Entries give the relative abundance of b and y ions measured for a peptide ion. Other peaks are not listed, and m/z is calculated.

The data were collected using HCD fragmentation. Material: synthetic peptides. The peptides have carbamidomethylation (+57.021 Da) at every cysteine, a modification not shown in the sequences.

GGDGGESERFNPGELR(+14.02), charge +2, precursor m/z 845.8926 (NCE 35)
115.050 2 b(2)
189.135 26 y(1)
230.077 2 b(3)
302.219 42 y(2)
501.778 14 y(8)²⁺
585.336 24 y(5)
609.815 23 y(10)²⁺
699.378 8 y(6)
702.847 2 y(12)²⁺
731.358 100 y(13)²⁺
788.871 4 y(14)²⁺
992.407 3 b(10)
1106.450 14 b(11)
1260.524 3 b(13)
1389.567 27 b(14)
1502.651 4 b(15)

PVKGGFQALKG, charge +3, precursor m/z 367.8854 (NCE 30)
194.631 3 y(4)²⁺
197.128 17 b(2)
204.134 100 y(2)
220.137 4 b(5)²⁺
258.661 2 y(5)²⁺
293.671 11 b(6)²⁺
317.218 33 y(3)
325.223 5 b(3)
357.700 10 b(7)²⁺
382.245 4 b(4)
388.255 55 y(4)
393.219 14 b(8)²⁺
439.266 9 b(5)
453.264 24 y(9)²⁺
502.798 9 y(10)²⁺
516.314 11 y(5)
586.335 10 b(6)
714.393 6 b(7)
720.404 3 y(7)
777.425 26 y(8)
785.430 16 b(8)

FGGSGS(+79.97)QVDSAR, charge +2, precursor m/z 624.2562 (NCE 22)
175.119 19 y(1)
205.097 16 b(2)
246.156 14 y(2)
262.119 23 b(3)
333.188 59 y(3)
349.151 19 b(4)
448.215 76 y(4)
493.701 21 y(9)²⁺
522.211 100 y(10)²⁺
547.283 43 y(5)
550.722 66 y(11)²⁺
675.342 14 y(6)
842.340 28 y(7)
899.362 28 y(8)
915.324 28 b(9)
986.394 25 y(9)
1100.437 21 y(11)

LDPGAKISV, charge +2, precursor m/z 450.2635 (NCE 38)
118.086 8 y(1)
205.118 14 y(2)
229.118 16 b(2)
318.202 2 y(3)
336.208 100 y(7)²⁺
446.297 7 y(4)
517.334 7 y(5)
574.356 30 y(6)
582.325 2 b(6)
671.409 23 y(7)
786.436 1 y(8)

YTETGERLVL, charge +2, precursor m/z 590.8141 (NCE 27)
132.102 29 y(1)
231.170 13 y(2)
265.118 42 b(2)
419.190 9 b(7)²⁺
475.733 18 b(8)²⁺
525.267 29 b(9)²⁺
686.420 36 y(6)
787.467 43 y(7)
916.510 100 y(8)
950.458 19 b(8)
1017.557 27 y(9)
1049.526 12 b(9)

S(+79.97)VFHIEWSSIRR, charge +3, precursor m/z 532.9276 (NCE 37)
175.119 54 y(1)
402.727 40 y(6)²⁺
467.249 60 y(7)²⁺
523.791 100 y(8)²⁺
531.336 5 y(4)
592.320 69 y(9)²⁺
618.368 12 y(5)
665.854 43 y(10)²⁺
804.448 5 y(6)

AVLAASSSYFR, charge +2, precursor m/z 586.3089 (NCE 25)
171.113 45 b(2)
175.119 3 y(1)
284.197 49 b(3)
322.187 4 y(2)
355.234 29 b(4)
409.196 2 y(7)²⁺
426.271 14 b(5)
444.714 2 y(8)²⁺
485.251 6 y(3)
501.256 35 y(9)²⁺
513.303 4 b(6)
550.790 5 y(10)²⁺
572.283 12 y(4)
659.315 26 y(5)
746.347 71 y(6)
817.384 100 y(7)
888.421 87 y(8)
1001.505 48 y(9)

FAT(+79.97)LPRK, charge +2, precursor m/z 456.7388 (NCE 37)
147.113 35 y(1)
219.113 20 b(2)
303.214 12 y(2)
400.127 5 b(3)
400.267 100 y(3)
513.351 28 y(4)

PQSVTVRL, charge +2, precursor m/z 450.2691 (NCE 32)
132.102 4 y(1)
226.119 28 b(2)
288.203 3 y(2)
313.151 6 b(3)
384.722 5 b(7)²⁺
387.271 4 y(3)
488.319 18 y(4)
587.388 14 y(5)
674.420 100 y(6)
802.478 49 y(7)

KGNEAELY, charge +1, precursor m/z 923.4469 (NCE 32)
300.167 13 b(3)
429.209 34 b(4)
500.246 39 b(5)
629.289 86 b(6)
742.373 100 b(7)

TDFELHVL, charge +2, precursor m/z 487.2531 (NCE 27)
132.102 4 y(1)
217.082 78 b(2)
231.170 5 y(2)
364.150 5 b(3)
368.229 21 y(3)
372.172 5 b(6)²⁺
379.216 16 y(6)²⁺
421.706 3 b(7)²⁺
436.729 1 y(7)²⁺
481.313 25 y(4)
493.193 4 b(4)
606.277 2 b(5)
610.356 28 y(5)
743.336 7 b(6)
757.424 100 y(6)
842.404 3 b(7)
872.451 26 y(7)

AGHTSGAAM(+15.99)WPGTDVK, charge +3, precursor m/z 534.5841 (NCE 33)
147.113 11 y(1)
246.181 28 y(2)
266.125 5 b(3)
291.635 2 b(7)²⁺
308.669 18 y(6)²⁺
327.154 9 b(8)²⁺
361.208 3 y(3)
367.172 5 b(4)
400.671 7 b(9)²⁺
454.204 3 b(5)
475.226 1 y(8)²⁺
511.226 4 b(6)
519.277 15 y(5)
582.263 19 b(7)
616.330 100 y(6)
653.300 48 b(8)
737.343 3 y(14)²⁺
800.336 32 b(9)
802.409 18 y(7)
949.445 1 y(8)
986.415 3 b(10)

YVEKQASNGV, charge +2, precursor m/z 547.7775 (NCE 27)
118.086 9 y(1)
175.108 28 y(2)
263.139 68 b(2)
289.151 8 y(3)
376.183 5 y(4)
392.182 9 b(3)
403.706 1 b(7)²⁺
447.220 4 y(5)
460.727 6 b(8)²⁺
466.246 4 y(9)²⁺
489.238 17 b(9)²⁺
520.277 4 b(4)
575.278 4 y(6)
648.335 8 b(5)
703.373 19 y(7)
719.372 16 b(6)
806.404 15 b(7)
832.416 100 y(8)
920.447 13 b(8)
931.484 13 y(9)
977.469 10 b(9)

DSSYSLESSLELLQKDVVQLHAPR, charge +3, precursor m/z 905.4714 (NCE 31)
175.119 8 y(1)
203.066 22 b(2)
240.638 2 y(4)²⁺
272.172 46 y(2)
290.098 26 b(3)
297.180 1 y(5)²⁺
343.209 47 y(3)
361.209 1 y(6)²⁺
410.743 5 y(7)²⁺
453.162 8 b(4)
460.277 3 y(8)²⁺
480.268 46 y(4)
517.791 1 y(9)²⁺
540.194 13 b(5)
581.838 11 y(10)²⁺
593.352 27 y(5)
645.867 9 y(11)²⁺
653.278 3 b(6)
702.410 14 y(12)²⁺
721.410 39 y(6)
758.952 20 y(13)²⁺
782.320 3 b(7)
820.479 35 y(7)
823.473 23 y(14)²⁺
880.015 15 y(15)²⁺
919.547 27 y(8)
923.531 27 y(16)²⁺
967.047 87 y(17)²⁺
1031.568 88 y(18)²⁺
1034.574 52 y(9)
1088.110 52 y(19)²⁺
1131.626 100 y(20)²⁺
1162.669 36 y(10)
1213.158 20 y(21)²⁺
1256.674 13 y(22)²⁺
1290.728 40 y(11)
1403.812 26 y(12)
1516.896 11 y(13)
1645.938 7 y(14)